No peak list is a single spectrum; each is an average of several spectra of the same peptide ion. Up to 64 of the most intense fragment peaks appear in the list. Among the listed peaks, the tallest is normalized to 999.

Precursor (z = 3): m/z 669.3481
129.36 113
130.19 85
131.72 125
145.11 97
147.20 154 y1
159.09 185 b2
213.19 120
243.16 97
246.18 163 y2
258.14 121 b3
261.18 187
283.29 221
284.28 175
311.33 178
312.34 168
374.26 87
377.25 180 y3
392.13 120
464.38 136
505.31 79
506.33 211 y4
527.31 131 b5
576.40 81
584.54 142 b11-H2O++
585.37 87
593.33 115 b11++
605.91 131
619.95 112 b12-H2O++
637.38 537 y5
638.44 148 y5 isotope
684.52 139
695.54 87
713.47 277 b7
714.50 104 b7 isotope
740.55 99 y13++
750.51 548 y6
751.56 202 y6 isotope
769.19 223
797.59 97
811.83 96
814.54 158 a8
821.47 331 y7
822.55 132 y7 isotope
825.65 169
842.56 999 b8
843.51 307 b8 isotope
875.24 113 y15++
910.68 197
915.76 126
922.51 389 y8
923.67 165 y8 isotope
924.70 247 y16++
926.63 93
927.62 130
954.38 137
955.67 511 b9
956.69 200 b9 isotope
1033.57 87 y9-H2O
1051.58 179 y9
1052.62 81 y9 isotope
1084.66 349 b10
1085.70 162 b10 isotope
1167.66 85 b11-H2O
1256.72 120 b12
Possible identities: {"SAVLRADELETALMEMVK": "99%"}
Theoretical neutral mass: 2005.0224 Da | Explained intensity: 68% | Cleavages seen: 14 of 17 | Residues the ladder does not order: S1-A2, L4-R5, A6-D7

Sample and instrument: Biological source: Zea mays. Peptide fragmentation: HCD. Low-resolution MS/MS; allow 0.5 m/z on fragment masses.